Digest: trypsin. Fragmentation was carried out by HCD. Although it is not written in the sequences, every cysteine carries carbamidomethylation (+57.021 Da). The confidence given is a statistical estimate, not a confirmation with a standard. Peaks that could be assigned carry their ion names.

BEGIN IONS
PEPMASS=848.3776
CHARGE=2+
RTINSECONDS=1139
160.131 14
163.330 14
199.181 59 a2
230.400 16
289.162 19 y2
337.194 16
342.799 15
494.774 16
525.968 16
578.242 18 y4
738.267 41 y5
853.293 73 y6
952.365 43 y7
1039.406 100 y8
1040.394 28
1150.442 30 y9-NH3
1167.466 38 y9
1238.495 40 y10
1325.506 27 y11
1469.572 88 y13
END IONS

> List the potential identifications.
{"ILGSSAQSVDCCENR": "firm, 99%"}

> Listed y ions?
y2, y4, y5, y6, y7, y8, y9, y10, y11 and y13.

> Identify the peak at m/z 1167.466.
The peak at m/z 1167.466 is the ion y9, which here means the last 9 residues (QSVDCCENR), charge 1+.

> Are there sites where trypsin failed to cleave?
Missed cleavages: none.